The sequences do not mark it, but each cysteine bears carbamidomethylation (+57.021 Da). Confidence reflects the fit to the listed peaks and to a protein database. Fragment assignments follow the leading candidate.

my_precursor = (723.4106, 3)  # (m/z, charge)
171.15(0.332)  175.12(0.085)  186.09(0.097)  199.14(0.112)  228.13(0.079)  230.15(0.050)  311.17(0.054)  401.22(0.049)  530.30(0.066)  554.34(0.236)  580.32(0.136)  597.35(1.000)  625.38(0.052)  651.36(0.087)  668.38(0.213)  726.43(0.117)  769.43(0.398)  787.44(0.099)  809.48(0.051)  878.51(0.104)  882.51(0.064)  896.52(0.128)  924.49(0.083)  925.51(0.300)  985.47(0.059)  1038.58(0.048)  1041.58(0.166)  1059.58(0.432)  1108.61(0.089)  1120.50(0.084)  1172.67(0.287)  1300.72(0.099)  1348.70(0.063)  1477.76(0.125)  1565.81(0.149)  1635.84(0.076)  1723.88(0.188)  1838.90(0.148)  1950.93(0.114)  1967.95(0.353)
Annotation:
175.12: y1
597.35: y5
668.38: y6
769.43: y7
186.09: b2
809.48: b8
896.52: b9
1059.58: b10
530.30: b10 2+
1172.67: b11
1300.72: b13
580.32: y5-NH3
651.36: y6-NH3
878.51: b9-H2O
1041.58: b10-H2O
171.15: int(VV-CO)
199.14: int(VV)
228.13: int(AGV)
230.15: int(TK)
Possible sequences:
* ANVTKPVVSYIAGVTAPPGK(+43.01)R (90%)
Chemical formula: C97H162N28O28
Monoisotopic mass: 2167.2113 Da
Bonds covered: 10 of 20
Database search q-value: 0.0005
Neutral mass: 2167.210 Da

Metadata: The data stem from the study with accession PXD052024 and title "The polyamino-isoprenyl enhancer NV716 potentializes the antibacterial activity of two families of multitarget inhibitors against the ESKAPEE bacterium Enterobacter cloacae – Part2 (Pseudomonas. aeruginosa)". The sample was prepared from Pseudomonas aeruginosa BWHPSA046. Conditions of this sample: strain: PAO1; material: total cell lysate; extract: streptavidin enrichment of desthiobiotin-clicked proteins. Cleavage enzyme: trypsin. Mass spectrometer: Q Exactive Plus. Peaks come from MaxQuant's processed lists, in which most multiply charged fragments are given as 1+.